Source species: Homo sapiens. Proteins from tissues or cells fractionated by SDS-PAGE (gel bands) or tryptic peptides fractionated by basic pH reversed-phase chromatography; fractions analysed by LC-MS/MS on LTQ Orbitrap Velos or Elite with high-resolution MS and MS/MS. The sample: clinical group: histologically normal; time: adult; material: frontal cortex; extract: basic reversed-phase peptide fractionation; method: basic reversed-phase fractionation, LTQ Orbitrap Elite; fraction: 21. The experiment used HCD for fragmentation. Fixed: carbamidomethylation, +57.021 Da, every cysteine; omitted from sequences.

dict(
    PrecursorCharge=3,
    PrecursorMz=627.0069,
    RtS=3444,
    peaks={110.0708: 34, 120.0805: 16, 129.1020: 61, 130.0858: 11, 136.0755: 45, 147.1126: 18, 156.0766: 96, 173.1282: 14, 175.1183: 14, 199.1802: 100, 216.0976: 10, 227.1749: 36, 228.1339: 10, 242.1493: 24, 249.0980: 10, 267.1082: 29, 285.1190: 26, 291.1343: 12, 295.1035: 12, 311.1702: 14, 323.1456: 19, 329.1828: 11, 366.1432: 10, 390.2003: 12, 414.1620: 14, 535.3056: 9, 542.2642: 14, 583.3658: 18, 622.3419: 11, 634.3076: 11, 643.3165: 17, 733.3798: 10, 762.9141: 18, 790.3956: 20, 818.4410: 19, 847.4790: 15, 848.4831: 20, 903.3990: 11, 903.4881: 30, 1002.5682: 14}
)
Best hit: ILQSIANHVLFTKEEH (0.90)
Calculated monoisotopic mass: 1877.9999 Da
Source protein: Neurofibromin (NF1, P21359)
Location: 1445-1460
Observed mass: 1877.999 Da
Fragment assignments:
110.0708  Imm-H
120.0805  Imm-F
156.0766  y_1
199.1802  a_2
216.0976  internal QS
227.1749  b_2
242.1493  internal LQ
267.1082  y_2-H2O
285.1190  y_2
311.1702  internal LQS-H2O
323.1456  internal ANH
329.1828  internal LQS
414.1620  y_3